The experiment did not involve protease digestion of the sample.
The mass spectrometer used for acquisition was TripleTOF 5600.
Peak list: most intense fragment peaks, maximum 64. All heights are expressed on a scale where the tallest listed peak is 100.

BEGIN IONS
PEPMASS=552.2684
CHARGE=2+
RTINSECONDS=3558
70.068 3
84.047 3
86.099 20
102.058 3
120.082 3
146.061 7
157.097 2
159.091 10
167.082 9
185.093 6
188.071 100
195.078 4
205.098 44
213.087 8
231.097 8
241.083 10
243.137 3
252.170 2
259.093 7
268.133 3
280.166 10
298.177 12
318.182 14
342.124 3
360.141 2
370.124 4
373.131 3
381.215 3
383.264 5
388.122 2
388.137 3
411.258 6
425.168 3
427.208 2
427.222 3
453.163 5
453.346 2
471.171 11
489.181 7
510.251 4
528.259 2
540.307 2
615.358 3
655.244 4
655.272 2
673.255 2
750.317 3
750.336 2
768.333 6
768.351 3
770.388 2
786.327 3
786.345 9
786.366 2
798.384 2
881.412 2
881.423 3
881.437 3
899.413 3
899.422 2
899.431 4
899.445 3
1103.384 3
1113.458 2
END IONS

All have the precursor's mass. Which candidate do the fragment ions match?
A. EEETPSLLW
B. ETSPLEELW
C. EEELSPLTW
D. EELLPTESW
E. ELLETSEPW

A
Matched b and y ion counts: 9 for A, 6 for B, 5 for C, 3 for D and 3 for E.

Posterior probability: 99%
Explained peaks: 205.098 [y1], 86.099 [imm(L/I)], 318.182 [y2], 298.177 [internal PSL], 471.171 [b4-H2O], 159.091 [imm(W)], 280.166 [internal PSL-H2O], 241.083 [b2-H2O], 786.345 [b7], 167.082 [internal PS-H2O], 231.097 [a2], 259.093 [b2], 489.181 [b4], 185.093 [internal PS], 768.333 [b7-H2O], 411.258 [internal PSLL], 899.431 [b8], 370.124 [b3-H2O], 655.244 [b6-H2O], 70.068 [imm(P)], 881.423 [b8-H2O], 615.358 [y5], 388.137 [b3], 360.141 [a3], 673.255 [b6], 157.097 [internal PS-CO]